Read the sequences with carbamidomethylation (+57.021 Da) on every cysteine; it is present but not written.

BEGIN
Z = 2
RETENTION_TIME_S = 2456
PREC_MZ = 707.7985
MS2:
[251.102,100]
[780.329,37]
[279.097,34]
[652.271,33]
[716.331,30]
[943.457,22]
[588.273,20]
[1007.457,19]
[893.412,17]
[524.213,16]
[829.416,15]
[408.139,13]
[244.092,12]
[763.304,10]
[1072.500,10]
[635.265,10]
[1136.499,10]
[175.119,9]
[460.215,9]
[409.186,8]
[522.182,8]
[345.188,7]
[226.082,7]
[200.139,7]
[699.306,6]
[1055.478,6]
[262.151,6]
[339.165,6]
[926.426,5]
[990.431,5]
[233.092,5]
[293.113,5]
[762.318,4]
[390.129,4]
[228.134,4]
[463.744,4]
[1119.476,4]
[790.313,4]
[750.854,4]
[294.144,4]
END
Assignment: DYENLQQDM(ox)SR
Reliability: 0.99
Formula: C56H87N17O24S; Calculated mass: 1413.5831 Da; Precursor mass error: -0.4 ppm; Share of listed intensity explained: 92%; Bond coverage: 9 of 10; Protein match: Kinesin heavy chain (P21613); Location: 460-470; Measured neutral mass: 1413.582 Da
Ions assigned: {"y1": 175.119, "y2": 262.151, "y3": 409.186, "y4": 524.213, "y5": 652.271, "y6": 780.329, "y7": 893.412, "y8": 1007.457, "y9": 1136.499, "b2": 279.097, "b3": 408.139, "b4": 522.182, "b5": 635.265, "y3-CH4SO": 345.188, "y4-CH4SO": 460.215, "y5-CH4SO": 588.273, "y6-CH4SO": 716.331, "y6-H2O": 762.318, "y6-NH3": 763.304, "y7-CH4SO": 829.416, "y8-CH4SO": 943.457, "y8-NH3": 990.431, "y9-CH4SO": 1072.500, "y9-NH3": 1119.476, "b3-H2O": 390.129, "a2": 251.102, "int. NL-CO": 200.139, "int. EN-H2O": 226.082, "int. NL": 228.134, "int. EN": 244.092, "int. YE": 293.113}

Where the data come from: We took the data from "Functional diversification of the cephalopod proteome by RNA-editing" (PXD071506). The study covers Homo sapiens and Doryteuthis pealeii. Enzyme: trypsin. Instrument: Orbitrap Exploris 480 (fragmentation by HCD).